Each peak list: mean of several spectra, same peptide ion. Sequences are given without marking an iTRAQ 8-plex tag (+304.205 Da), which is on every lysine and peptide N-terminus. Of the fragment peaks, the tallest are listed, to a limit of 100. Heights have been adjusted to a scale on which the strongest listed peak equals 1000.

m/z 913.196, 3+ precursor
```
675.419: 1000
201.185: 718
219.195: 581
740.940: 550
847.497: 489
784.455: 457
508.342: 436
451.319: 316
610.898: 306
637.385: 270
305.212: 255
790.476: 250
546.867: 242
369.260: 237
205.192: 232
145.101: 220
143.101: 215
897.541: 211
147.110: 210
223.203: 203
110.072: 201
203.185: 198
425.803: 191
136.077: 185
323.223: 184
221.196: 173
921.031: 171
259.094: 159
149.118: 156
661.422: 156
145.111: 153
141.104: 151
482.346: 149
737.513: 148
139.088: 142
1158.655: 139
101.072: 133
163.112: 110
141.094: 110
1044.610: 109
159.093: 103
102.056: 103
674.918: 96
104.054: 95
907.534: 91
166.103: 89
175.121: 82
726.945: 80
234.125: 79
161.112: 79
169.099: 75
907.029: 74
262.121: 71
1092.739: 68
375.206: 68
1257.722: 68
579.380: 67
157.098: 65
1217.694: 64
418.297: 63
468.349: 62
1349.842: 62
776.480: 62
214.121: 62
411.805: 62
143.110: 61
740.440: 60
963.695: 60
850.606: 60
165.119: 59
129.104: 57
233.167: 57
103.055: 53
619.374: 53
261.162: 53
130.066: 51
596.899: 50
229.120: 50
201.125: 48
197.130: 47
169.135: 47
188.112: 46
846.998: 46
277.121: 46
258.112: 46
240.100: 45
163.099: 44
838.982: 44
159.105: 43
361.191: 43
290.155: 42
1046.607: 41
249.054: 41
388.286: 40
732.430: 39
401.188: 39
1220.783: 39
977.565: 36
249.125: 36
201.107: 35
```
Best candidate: KLLEQEMVNFLFEGK
Estimated confidence: near certain
PTMs: only the fixed ones | Chemical formula: C105[13C]21H205N28[15N]3O33S | Calculated mass: 2736.5652 Da | From protein: Probable Fe(2+)-trafficking protein (yggX, P0A8P3) | Protein positions: 64-78 | Order not fixed by the main ion series: none
Annotated peaks:
y1	451.319
y2	508.342
y3	637.385
y4	784.455
y5	897.541
y6	1044.610
y7	1158.655
y8	1257.722
b1	737.513
b1++	369.260
b2	850.606
b2++	425.803
b3	963.695
b3++	482.346
b4	1092.739
b4++	546.867
b5	1220.783
b5++	610.898
b6	1349.842
b6++	675.419
b7++	740.940
b8++	790.476
b9++	847.497
b10++	921.031
b11++	977.565
y3-H2O	619.374
b7-NH3++	732.430
b9-NH3++	838.982
precursor-NH3+++	907.534
internal-VN	214.121
internal-FL-CO	233.167
internal-NF-CO	234.125
internal-EQ-H2O	240.100
internal-FE-CO	249.125
internal-EQ	258.112
internal-FL	261.162
internal-NF	262.121
internal-FE	277.121
internal-VNF	361.191
internal-NFL	375.206
imm(Q)	101.072
imm(E)	102.056
imm(M)	104.054
whole tag	305.212

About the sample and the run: Organism of origin: Escherichia coli. Fragmentation used: HCD.